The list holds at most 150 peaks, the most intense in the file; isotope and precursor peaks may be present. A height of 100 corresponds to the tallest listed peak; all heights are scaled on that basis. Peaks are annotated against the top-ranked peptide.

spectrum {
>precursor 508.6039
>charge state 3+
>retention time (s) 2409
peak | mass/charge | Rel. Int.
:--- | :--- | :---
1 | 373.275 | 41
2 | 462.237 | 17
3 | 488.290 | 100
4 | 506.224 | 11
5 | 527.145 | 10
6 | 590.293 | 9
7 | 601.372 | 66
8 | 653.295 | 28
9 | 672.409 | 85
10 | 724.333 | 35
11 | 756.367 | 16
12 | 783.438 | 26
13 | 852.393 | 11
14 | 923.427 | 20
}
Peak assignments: y4 488.290, y5 +I 601.372, y6 +A 672.409, b4 506.224, b5 +F 653.295, b6 +A 724.333, b7 +Q 852.393, b8 +A 923.427, y7-NH3 783.438, KDFA internal 462.237
Best hit: DFKDFAQAIDVVR
Est. probability: 99%
Runners-up: none in contention
Modified residues: none
Molecular formula: C69H106N18O21
Calculated mass: 1522.7780 Da
Share of listed intensity explained: 84%

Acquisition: The origin of the sample is Arabidopsis thaliana. Sample conditions: strain: Col-0; time: 2.5 weeks growth; medium: soil, 16 hour photoperiod. Protease: trypsin. The experiment used Q Exactive as its mass spectrometer.